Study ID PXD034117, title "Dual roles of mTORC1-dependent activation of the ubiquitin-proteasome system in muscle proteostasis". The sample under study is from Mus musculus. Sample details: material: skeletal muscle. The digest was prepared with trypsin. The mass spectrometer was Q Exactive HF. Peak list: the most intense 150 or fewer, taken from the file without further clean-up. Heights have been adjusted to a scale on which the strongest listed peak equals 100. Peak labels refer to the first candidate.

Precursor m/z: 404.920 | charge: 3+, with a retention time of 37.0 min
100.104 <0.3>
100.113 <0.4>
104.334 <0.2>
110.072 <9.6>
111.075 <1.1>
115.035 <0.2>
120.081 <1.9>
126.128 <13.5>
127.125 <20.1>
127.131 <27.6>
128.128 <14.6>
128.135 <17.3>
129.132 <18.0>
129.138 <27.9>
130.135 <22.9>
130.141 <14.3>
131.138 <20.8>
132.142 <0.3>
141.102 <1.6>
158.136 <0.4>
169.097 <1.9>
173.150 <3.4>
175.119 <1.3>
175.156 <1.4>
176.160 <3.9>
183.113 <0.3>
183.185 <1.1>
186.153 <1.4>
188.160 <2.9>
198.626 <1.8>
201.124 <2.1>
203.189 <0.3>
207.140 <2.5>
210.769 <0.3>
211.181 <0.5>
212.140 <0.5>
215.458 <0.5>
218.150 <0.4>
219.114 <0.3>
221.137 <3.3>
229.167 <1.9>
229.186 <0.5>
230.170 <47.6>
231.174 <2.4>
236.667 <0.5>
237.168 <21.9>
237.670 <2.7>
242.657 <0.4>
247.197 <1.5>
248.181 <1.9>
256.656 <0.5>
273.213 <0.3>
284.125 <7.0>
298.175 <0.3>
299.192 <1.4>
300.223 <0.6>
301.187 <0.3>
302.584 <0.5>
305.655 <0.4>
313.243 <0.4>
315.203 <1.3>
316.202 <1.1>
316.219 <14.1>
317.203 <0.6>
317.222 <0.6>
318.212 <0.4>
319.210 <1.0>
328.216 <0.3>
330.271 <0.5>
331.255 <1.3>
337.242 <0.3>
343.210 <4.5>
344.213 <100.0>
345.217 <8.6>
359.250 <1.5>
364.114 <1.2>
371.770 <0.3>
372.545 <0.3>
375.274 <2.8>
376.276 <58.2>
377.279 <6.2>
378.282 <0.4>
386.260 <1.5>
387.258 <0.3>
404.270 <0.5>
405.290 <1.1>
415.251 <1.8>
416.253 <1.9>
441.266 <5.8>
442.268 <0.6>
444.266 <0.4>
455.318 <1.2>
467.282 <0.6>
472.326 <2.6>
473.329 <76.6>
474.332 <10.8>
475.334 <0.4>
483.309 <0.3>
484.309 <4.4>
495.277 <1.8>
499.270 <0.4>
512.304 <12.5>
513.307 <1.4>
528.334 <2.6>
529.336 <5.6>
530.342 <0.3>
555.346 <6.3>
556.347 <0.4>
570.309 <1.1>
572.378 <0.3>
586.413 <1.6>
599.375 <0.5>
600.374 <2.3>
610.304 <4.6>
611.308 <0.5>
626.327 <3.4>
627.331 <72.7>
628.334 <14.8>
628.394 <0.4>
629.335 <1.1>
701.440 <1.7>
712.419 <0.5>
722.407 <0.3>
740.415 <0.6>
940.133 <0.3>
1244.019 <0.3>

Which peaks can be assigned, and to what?
tag reporter = 126.128; tag reporter = 127.125; tag reporter = 127.131; tag reporter = 128.128; tag reporter = 128.135; tag reporter = 129.132; tag reporter = 129.138; tag reporter = 130.135; tag reporter = 130.141; tag reporter = 131.138; tag reporter 13C = 132.142; PA-CO internal = 141.102; PA internal = 169.097; whole tag = 230.170; whole tag 13C = 231.174; y2^2+ = 237.168; y2^2+ 13C = 237.670; PAD internal = 284.125; a1 = 316.219; a1 13C = 317.222; b1 = 344.213; b1 13C = 345.217; y1-NH3 = 359.250; y1 = 376.276; y1 13C = 377.279; y1 13C2 = 378.282; b2 = 441.266; b2 13C = 442.268; y2-H2O = 455.318; y2 = 473.329; y2 13C = 474.332; y2 13C2 = 475.334; a3 = 484.309; b3-NH3 = 495.277; b3 = 512.304; b3 13C = 513.307; y3 = 586.413; b4-NH3 = 610.304; b4-NH3 13C = 611.308; b4 = 627.331; b4 13C = 628.334; b4 13C2 = 629.335; y4 = 701.440; a5 = 712.419; b5-H2O = 722.407; b5 = 740.415

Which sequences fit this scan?
(+229.16)-NPADLPK(+229.16), probability 0.99

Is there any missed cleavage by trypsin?
Zero missed sites.

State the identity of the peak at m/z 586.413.
It is y3 at m/z 586.413: the last 3 residues (LPK), charge 1+.